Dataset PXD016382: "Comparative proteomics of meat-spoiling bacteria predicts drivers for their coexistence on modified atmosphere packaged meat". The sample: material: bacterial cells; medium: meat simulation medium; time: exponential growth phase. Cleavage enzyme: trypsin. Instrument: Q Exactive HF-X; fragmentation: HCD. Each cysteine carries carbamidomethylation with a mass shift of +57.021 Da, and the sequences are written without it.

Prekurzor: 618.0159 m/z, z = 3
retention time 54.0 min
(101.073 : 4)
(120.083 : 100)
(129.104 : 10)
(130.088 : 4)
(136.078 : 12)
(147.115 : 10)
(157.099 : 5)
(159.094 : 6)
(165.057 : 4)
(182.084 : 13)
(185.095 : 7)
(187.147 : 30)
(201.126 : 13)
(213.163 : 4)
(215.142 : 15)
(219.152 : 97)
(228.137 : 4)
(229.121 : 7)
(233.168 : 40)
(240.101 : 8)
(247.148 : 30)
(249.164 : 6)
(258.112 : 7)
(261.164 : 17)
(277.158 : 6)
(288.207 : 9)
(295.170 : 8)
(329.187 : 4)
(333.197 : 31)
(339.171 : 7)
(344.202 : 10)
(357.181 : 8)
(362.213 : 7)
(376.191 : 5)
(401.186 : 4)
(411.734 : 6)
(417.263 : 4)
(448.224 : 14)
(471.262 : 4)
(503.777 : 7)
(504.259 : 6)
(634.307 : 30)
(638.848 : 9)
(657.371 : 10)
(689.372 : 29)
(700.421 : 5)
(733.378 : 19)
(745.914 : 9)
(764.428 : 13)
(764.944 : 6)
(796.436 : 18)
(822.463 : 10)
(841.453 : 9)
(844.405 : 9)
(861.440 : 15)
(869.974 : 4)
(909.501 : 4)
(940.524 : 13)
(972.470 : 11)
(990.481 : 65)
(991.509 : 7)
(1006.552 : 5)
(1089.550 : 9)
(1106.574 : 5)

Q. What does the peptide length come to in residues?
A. 16 residues long.

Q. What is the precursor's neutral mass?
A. A neutral mass of 1851.026 Da follows from (m/z − 1.00728) × 3.

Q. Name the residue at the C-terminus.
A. Lysine [K].

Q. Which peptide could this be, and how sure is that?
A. LFTITGLDNIM(+15.99)SINRK - 99%

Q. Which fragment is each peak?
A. imm(F) at 120.083, y1-H2O at 129.104, y1-NH3 at 130.088, y1 at 147.115, a2 at 233.168, b2 at 261.164, b3-H2O at 344.202, b3 at 362.213, y3 at 417.263, y11++ at 638.848, y12-CH4SO++ at 657.371, y12++ at 689.372, y6-CH4SO at 700.421, y13++ at 745.914, y14++ at 796.436, y15++ at 869.974, y9-NH3 at 1089.550, y9 at 1106.574
Probably mixed in: FVEQVWDWK (2+, m/z 618.81): b2 at 247.148, y2 at 333.197, b3 at 376.191, y3 at 448.224, y4 at 634.307, y5 at 733.378, y6 at 861.440, y7 at 990.481